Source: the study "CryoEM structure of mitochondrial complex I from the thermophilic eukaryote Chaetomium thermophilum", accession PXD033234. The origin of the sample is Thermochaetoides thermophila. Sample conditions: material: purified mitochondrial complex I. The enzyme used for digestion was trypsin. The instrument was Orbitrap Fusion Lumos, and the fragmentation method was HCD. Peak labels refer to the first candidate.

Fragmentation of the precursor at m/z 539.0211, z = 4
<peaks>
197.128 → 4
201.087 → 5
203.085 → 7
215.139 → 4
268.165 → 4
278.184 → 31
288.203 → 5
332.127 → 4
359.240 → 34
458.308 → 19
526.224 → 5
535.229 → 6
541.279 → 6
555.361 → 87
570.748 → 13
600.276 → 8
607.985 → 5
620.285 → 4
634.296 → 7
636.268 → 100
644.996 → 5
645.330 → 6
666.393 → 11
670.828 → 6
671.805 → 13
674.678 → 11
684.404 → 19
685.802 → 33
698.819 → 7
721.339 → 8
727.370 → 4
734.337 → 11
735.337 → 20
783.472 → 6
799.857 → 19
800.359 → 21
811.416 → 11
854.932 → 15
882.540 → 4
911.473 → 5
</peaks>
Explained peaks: 288.20 = y2, 359.24 = y3, 458.31 = y4, 555.36 = y5, 278.18 = y5^2, 684.40 = y6, 783.47 = y7, 882.54 = y8, 670.83 = y12^2, 727.37 = y13^2, 811.42 = y15^2, 854.93 = y16^2, 911.47 = y17^2, 203.09 = b2, 332.13 = b3, 666.39 = y6-H2O, 197.13 = internal PV, 201.09 = internal AE, 268.17 = internal PVA
Call: MAEISPALAAYDVVEPVALR with a calcium ion in place of two protons (+37.947 Da) (unlocalised) [90%]
Taxon: Chaetomium thermophilum